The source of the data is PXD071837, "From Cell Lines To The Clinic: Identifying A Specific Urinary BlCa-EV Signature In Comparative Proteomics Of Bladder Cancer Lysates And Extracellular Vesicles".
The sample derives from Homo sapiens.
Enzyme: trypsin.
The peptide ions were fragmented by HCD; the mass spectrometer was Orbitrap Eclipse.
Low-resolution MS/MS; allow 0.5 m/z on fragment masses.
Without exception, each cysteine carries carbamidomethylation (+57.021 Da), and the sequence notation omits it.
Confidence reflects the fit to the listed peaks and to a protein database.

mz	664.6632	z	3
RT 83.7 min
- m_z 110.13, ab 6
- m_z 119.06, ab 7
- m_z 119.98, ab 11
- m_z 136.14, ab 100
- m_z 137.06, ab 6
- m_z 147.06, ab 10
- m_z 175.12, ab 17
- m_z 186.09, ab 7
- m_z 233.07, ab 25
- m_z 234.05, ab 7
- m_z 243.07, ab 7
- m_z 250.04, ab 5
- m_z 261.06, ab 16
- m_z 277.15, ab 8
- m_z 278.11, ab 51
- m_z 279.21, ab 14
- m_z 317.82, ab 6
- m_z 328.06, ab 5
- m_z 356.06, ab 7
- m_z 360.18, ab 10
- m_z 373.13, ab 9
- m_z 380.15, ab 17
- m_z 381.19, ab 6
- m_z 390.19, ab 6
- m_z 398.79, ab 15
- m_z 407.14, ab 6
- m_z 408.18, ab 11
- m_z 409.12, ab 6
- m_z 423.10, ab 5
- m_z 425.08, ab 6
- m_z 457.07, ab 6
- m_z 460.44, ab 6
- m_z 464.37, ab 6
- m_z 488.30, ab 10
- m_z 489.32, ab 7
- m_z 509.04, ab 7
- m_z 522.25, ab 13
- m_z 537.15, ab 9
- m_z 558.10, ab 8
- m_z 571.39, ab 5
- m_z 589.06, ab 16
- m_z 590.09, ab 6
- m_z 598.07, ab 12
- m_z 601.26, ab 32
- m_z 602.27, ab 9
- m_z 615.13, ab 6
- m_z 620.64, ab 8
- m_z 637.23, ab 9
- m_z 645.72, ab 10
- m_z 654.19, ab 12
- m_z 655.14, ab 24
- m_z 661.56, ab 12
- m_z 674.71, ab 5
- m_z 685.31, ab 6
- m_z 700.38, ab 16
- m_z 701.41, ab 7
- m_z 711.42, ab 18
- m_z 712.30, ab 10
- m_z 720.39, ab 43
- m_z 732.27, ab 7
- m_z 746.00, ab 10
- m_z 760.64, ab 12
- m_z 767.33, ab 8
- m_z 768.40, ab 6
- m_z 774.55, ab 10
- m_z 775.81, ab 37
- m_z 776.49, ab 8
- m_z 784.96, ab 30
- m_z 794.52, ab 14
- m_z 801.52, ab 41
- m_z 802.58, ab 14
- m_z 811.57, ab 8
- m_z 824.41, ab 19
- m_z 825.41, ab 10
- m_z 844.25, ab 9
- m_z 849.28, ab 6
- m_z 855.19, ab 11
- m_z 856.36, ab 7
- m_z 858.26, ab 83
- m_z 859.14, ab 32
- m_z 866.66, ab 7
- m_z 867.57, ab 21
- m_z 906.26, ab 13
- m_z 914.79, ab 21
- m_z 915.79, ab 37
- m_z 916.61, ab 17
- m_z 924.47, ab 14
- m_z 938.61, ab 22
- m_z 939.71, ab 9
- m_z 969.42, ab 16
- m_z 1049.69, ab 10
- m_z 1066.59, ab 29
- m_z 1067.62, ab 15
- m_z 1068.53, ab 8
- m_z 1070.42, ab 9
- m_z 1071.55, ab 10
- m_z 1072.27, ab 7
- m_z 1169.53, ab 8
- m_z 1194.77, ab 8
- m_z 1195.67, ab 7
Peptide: YNFEMLQQHTVLQGQR
Posterior probability: 99%
Also possible: none
Mods: none
Chemical formula: C87H134N26O26S
Precursor mass error: -0.3 ppm
Backbone bonds with an ion: 12 of 15
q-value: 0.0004
Protein match: Mismatch repair endonuclease PMS2 (PMS2, P54278)
Species: Homo sapiens
Measured neutral mass: 1990.968 Da
Order taken from the database: Y1-N2, E4-M5, G14-Q15
Annotation: 110.13 (imm. H) | 119.98 (imm. F) | 136.14 (imm. Y) | 175.12 (y1) | 250.04 (a2) | 261.06 (b2-NH3) | 278.11 (b2) | 360.18 (y3) | 407.14 (b3-H2O) | 408.18 (b3-NH3) | 425.08 (b3) | 488.30 (y4) | 598.07 (y10++) | 601.26 (y5) | 602.27 (y5 isotope) | 685.31 (b5) | 700.38 (y6) | 701.41 (y6 isotope) | 801.52 (y7) | 802.58 (y7 isotope) | 858.26 (y14++) | 938.61 (y8) | 939.71 (y8 isotope) | 1066.59 (y9) | 1067.62 (y9 isotope) | 1194.77 (y10) | 1195.67 (y10 isotope)